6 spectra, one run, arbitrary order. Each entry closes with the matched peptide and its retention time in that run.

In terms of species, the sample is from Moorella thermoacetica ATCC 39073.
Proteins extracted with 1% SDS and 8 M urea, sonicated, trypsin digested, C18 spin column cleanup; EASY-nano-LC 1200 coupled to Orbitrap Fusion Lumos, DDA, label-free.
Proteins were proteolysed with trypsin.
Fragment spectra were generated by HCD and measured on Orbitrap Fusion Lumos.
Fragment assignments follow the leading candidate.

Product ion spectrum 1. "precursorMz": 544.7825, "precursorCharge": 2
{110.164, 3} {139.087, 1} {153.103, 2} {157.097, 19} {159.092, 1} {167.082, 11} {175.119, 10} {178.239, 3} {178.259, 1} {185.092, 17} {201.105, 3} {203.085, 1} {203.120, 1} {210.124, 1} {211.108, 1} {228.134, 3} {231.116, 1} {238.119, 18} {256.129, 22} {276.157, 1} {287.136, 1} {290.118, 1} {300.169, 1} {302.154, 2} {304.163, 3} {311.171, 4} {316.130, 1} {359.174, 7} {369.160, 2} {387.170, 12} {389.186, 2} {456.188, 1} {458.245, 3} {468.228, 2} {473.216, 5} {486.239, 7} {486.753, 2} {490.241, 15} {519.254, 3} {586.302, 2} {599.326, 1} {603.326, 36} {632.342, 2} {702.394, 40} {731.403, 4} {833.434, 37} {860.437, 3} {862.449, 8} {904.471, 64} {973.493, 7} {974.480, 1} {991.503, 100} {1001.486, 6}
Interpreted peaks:
m/z 157.097: a2
m/z 159.092: imm(W)
m/z 167.082: b2-18
m/z 175.119: y1
m/z 185.092: b2
m/z 203.085: internal AM
m/z 203.120: internal MV-28
m/z 228.134: a3
m/z 231.116: internal MV
m/z 238.119: b3-18
m/z 256.129: b3
m/z 287.136: y2-17
m/z 290.118: internal SAM
m/z 300.169: internal IW
m/z 302.154: internal AMV
m/z 304.163: y2
m/z 316.130: internal WE
m/z 359.174: a4
m/z 369.160: b4-18
m/z 387.170: b4
m/z 389.186: internal SAMV
m/z 458.245: a5
m/z 468.228: b5-18
m/z 473.216: y3-17
m/z 486.239: b5
m/z 490.241: y3
m/z 586.302: y4-17
m/z 599.326: b6
m/z 603.326: y4
m/z 702.394: y5
m/z 833.434: y6
m/z 904.471: y7
m/z 973.493: y8-18
m/z 974.480: y8-17
m/z 991.503: y8
Possible peptides: {"PSAMVIWER": 0.99}
RT: 63.8 min

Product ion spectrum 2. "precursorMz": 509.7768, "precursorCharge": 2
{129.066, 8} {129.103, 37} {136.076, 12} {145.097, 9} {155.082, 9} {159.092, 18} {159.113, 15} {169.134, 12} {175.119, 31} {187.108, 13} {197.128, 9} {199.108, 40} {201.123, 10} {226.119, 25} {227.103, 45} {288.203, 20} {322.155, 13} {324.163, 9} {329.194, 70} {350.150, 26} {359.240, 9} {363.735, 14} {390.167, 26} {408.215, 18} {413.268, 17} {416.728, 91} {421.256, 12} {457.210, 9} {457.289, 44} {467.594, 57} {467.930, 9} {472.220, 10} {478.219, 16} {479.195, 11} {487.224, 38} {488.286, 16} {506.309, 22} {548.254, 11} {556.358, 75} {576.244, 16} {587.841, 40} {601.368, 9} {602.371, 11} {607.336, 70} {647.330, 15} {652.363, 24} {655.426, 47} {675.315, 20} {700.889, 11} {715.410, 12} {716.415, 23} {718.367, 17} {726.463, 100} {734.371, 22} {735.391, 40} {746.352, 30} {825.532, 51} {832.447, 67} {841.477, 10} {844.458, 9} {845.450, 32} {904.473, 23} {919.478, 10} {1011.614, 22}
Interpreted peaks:
m/z 159.092: imm(W)
m/z 159.113: a2
m/z 175.119: y1
m/z 187.108: b2
m/z 408.215: y6-17^2
m/z 416.728: y6^2
m/z 421.256: y3
m/z 607.336: y4
m/z 718.367: y5-17
m/z 735.391: y5
m/z 832.447: y6
m/z 919.478: y7
Possible peptides: {"VSPQWFVR": 0.99}
RT: 62.6 min

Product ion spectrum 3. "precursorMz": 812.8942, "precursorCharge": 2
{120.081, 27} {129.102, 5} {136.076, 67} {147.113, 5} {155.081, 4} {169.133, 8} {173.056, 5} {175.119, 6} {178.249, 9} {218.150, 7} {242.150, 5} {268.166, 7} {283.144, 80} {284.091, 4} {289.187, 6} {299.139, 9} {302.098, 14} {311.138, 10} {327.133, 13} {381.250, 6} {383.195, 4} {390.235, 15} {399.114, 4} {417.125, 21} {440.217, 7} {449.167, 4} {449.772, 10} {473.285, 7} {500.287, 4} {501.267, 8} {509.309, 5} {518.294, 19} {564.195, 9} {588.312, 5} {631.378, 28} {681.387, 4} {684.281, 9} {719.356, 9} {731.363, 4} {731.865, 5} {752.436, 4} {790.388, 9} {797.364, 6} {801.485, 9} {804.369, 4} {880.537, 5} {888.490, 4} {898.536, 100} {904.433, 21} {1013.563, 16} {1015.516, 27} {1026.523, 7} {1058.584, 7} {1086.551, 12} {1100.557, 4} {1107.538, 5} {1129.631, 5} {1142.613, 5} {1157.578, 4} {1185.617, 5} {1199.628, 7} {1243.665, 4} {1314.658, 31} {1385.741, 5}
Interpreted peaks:
m/z 120.081: imm(F)
m/z 129.102: y1-18
m/z 136.076: imm(Y)
m/z 147.113: y1
m/z 155.081: internal PG
m/z 173.056: internal N(deam)G
m/z 218.150: y2
m/z 242.150: internal IQ
m/z 268.166: internal PGI
m/z 283.144: a2
m/z 289.187: y3
m/z 302.098: internal N(deam)GE
m/z 311.138: b2
m/z 381.250: internal PGII
m/z 383.195: internal DPGI
m/z 390.235: y4
m/z 417.125: internal N(deam)GED
m/z 449.167: internal FN(deam)GE
m/z 449.772: y9^2
m/z 500.287: y5-18
m/z 501.267: y5-17
m/z 509.309: internal PGIIQ
m/z 518.294: y5
m/z 631.378: y6
m/z 731.363: y14^2
m/z 731.865: y14^2+i
m/z 801.485: y8
m/z 898.536: y9
m/z 1013.563: y10
m/z 1142.613: y11
m/z 1199.628: y12
m/z 1314.658: y13
Possible peptides: {"YFN(deam)GEDPGIIQTAAK": 0.99}
RT: 65.3 min

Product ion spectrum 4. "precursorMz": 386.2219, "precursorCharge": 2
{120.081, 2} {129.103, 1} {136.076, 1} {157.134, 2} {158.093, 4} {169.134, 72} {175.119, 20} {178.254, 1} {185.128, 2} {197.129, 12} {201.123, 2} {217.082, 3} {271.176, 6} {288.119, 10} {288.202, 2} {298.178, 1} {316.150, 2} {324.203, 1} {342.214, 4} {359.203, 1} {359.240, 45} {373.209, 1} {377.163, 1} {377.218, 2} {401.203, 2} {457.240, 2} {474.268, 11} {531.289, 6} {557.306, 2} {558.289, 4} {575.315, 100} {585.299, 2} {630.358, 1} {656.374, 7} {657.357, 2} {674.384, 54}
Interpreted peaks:
m/z 157.134: internal AL-28
m/z 158.093: y1-17
m/z 169.134: a2
m/z 175.119: y1
m/z 185.128: internal AL
m/z 197.129: b2
m/z 201.123: internal VT
m/z 217.082: internal TD
m/z 271.176: y2-17
m/z 288.119: internal TDA
m/z 288.202: y2
m/z 298.178: b3
m/z 316.150: internal VTD
m/z 342.214: y3-17
m/z 359.240: y3
m/z 377.218: precursor-18^2
m/z 401.203: internal TDAL
m/z 457.240: y4-17
m/z 474.268: y4
m/z 557.306: y5-18
m/z 558.289: y5-17
m/z 575.315: y5
m/z 656.374: y6-18
m/z 657.357: y6-17
m/z 674.384: y6
Possible peptides: {"PVTDALR": 0.99}
RT: 45.3 min

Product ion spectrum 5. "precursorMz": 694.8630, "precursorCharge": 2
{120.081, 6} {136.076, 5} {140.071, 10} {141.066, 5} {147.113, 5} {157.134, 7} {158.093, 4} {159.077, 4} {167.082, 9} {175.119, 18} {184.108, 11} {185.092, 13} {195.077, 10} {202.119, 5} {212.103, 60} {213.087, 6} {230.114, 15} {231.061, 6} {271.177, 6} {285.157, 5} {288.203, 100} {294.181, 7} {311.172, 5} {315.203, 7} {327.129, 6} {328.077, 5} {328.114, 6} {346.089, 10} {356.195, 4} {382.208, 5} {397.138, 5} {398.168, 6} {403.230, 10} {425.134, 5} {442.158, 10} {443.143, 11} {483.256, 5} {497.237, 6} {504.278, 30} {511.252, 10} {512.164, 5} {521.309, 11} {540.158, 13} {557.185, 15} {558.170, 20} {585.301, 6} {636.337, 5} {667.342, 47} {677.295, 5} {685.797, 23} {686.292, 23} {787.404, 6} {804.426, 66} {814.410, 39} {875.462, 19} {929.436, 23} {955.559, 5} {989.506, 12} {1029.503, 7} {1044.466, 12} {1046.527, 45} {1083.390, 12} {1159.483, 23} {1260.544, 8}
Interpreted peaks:
m/z 120.081: imm(F)
m/z 141.066: b2-18
m/z 147.113: y1
m/z 159.077: b2
m/z 202.119: a3
m/z 212.103: b3-18
m/z 230.114: b3
m/z 285.157: internal LGN
m/z 294.181: y2
m/z 356.195: internal ALGN
m/z 382.208: b5-18
m/z 398.168: internal PADN
m/z 497.237: b6-17
m/z 504.278: y4-17
m/z 511.252: internal PADNL
m/z 521.309: y4
m/z 585.301: b7
m/z 636.337: y5
m/z 787.404: y7-17
m/z 804.426: y7
m/z 875.462: y8
m/z 989.506: y9
m/z 1029.503: y10-17
m/z 1046.527: y10
Possible peptides: {"ASALGNAPADNLFK": 0.99}
RT: 62.3 min

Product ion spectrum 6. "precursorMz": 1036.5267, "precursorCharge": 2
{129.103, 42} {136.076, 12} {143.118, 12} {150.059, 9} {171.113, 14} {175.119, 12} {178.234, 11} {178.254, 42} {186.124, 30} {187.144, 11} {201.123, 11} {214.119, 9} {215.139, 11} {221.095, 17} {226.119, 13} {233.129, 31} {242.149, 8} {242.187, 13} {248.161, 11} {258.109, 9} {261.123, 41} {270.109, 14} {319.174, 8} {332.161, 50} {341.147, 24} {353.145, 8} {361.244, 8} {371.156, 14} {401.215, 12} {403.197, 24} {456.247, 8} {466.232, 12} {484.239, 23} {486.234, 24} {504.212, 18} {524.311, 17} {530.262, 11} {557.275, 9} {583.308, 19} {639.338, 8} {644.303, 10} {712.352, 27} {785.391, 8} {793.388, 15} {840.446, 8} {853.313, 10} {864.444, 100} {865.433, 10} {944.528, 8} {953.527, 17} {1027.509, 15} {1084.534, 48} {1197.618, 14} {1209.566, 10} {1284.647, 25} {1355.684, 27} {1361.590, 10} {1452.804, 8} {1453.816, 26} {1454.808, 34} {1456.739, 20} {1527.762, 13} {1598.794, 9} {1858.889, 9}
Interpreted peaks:
m/z 129.103: y1-18
m/z 136.076: imm(Y)
m/z 186.124: a2
m/z 214.119: b2
m/z 248.161: y2
m/z 332.161: internal PYA
m/z 341.147: internal PQD
m/z 361.244: y3
m/z 403.197: internal PYAA
m/z 504.212: internal YPQD
m/z 524.311: y4
m/z 639.338: y5
m/z 864.444: y7
m/z 1027.509: y8
m/z 1084.534: y9
m/z 1197.618: y10
m/z 1284.647: y11
m/z 1355.684: y12
m/z 1456.739: y13
m/z 1527.762: y14
m/z 1598.794: y15
Possible peptides: {"NVPYAATASIGYPQDYLTK": 0.99}
RT: 82.7 min